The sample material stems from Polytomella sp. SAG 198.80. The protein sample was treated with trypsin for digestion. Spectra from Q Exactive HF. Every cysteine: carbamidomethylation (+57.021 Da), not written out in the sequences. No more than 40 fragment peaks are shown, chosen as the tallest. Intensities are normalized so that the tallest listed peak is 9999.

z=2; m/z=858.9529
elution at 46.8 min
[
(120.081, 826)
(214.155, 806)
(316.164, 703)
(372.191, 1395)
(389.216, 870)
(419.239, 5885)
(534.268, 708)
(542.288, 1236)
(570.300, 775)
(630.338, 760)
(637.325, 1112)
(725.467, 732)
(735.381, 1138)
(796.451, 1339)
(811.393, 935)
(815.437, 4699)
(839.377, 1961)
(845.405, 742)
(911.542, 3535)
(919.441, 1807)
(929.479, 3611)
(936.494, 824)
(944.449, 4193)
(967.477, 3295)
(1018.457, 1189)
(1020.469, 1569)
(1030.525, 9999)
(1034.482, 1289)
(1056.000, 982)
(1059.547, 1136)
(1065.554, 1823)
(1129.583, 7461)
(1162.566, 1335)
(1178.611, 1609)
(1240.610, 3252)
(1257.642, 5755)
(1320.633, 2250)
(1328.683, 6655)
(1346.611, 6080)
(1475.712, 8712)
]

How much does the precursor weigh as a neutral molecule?
The calculation (m/z − 1.00728) × 2 returns 1715.891 Da.

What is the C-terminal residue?
R = arginine.

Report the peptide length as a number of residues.
The peptide is 15 residues long.

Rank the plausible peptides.
QLFAQVTNPAIDPFR - 99%

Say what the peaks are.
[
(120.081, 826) imm F
(214.155, 806) a2
(316.164, 703) none
(372.191, 1395) b3-NH3
(389.216, 870) b3
(419.239, 5885) y3
(534.268, 708) y4
(542.288, 1236) none
(570.300, 775) b5-H2O
(630.338, 760) none
(637.325, 1112) none
(725.467, 732) none
(735.381, 1138) none
(796.451, 1339) none
(811.393, 935) none
(815.437, 4699) y7
(839.377, 1961) none
(845.405, 742) none
(911.542, 3535) none
(919.441, 1807) none
(929.479, 3611) y8
(936.494, 824) none
(944.449, 4193) none
(967.477, 3295) none
(1018.457, 1189) none
(1020.469, 1569) none
(1030.525, 9999) y9
(1034.482, 1289) none
(1056.000, 982) none
(1059.547, 1136) none
(1065.554, 1823) none
(1129.583, 7461) y10
(1162.566, 1335) none
(1178.611, 1609) none
(1240.610, 3252) y11-NH3
(1257.642, 5755) y11
(1320.633, 2250) none
(1328.683, 6655) y12
(1346.611, 6080) none
(1475.712, 8712) none
]

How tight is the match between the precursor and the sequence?
Calculation gives m/z 858.9570, hence an error of -4.8 ppm.

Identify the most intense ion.
The m/z 1030.525 peak is y9, meaning the last 9 residues (TNPAIDPFR), charge 1+.

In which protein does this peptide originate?
Glutamine amidotransferase type-2 domain-containing protein (PPAR00522_LOCUS19650, A0A7S0VRE8, Polytomella parva), residues 622 to 636 (other genes whose proteins hold it: 2).

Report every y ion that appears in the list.
y3, y4, y7, y8, y9, y10, y11 and y12.